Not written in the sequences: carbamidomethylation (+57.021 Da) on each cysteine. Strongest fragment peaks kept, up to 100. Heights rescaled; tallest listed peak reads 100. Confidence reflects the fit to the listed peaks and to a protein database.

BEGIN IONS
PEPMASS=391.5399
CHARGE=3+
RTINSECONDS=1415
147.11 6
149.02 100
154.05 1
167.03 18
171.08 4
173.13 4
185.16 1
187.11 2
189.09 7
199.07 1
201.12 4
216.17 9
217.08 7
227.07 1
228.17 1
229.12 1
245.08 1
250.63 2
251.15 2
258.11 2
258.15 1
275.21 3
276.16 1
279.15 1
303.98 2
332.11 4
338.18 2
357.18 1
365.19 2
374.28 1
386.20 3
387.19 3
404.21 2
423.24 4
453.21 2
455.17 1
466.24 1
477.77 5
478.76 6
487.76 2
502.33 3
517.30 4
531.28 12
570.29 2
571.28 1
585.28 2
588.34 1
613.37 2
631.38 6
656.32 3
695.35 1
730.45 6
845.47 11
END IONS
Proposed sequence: IHNYGAIQEK
Confidence: 90%
Error: -0.6 ppm; Share of listed intensity explained: 12%; Cleavages seen: 7 of 9; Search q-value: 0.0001; Protein: Very long-chain specific acyl-CoA dehydrogenase, mitochondrial (acadvl, A0AB32TU96); Location: 378-387; Protein's organism: Danio rerio; Order taken from the database: I1-H2, Y4-G5
Peaks accounted for:
147.11	y1
250.63	y4-NH3^2+
251.15	b2
258.15	y2-H2O
276.16	y2
365.19	b3
386.20	y3-H2O
387.19	y3-NH3
404.21	y3
517.30	y4
585.28	b5
588.34	y5
656.32	b6
Further peaks fit a co-eluting peptide: LSEDVEQVKK (3+, m/z 392.22): b2 201.12, y2 275.21, y3 374.28, y4 502.33, y5 631.38, y6 730.45, y7 845.47

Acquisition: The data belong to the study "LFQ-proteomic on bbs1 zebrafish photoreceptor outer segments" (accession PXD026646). Sample origin: Danio rerio. Proteins were proteolysed with trypsin. The peptide ions were fragmented by HCD; the mass spectrometer was Q Exactive HF.